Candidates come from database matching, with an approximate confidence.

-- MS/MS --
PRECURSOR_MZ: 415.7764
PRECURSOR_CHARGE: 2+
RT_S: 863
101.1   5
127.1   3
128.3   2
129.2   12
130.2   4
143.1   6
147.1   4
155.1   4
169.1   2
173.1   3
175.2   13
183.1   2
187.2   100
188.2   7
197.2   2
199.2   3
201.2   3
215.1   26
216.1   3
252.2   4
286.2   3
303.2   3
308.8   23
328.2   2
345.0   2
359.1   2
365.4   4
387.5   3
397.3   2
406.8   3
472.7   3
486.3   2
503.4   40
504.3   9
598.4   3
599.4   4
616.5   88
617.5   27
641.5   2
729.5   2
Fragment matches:
* 175.2 = y1
* 303.2 = y2
* 503.4 = y4
* 252.2 = y4^2+
* 616.5 = y5
* 308.8 = y5^2+
* 729.5 = y6
* 365.4 = y6^2+
* 215.1 = b2
* 328.2 = b3
* 286.2 = y2-NH3
* 486.3 = y4-NH3
* 598.4 = y5-H2O
* 599.4 = y5-NH3
* 197.2 = b2-H2O
* 397.3 = b4-H2O
* 187.2 = a2
* 406.8 = precursor-H2O^2+
* 504.3 = y4 iso1
* 617.5 = y5 iso1
Likeliest peptide: TIISIKR
Posterior probability: 99%
Chemical formula: C37H71N11O10
Monoisotopic mass: 829.5385 Da
Precursor error: -0.3 ppm
Share of listed intensity explained: 83%
From protein: Chaperone protein DnaK (dnaK, B8I305)
Position in protein: 65-71
Measured neutral mass: 829.538 Da

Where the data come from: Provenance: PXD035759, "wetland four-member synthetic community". Sample conditions: organism: Ruminiclostridium cellulolyticum + Desulfovibrio vulgaris + Methanospirillum hungatei + Methanosaeta concilii; strain: H10 + Hildenborough + JF-1 + GP6; material: cells (quad-culture cell pellet); medium: modified VM medium with 10 g/L cellulose. The sample was digested using trypsin. The measurements used LTQ Orbitrap Elite as the mass spectrometer and HCD for fragmentation. Expect fragment mass errors of up to 0.5 m/z.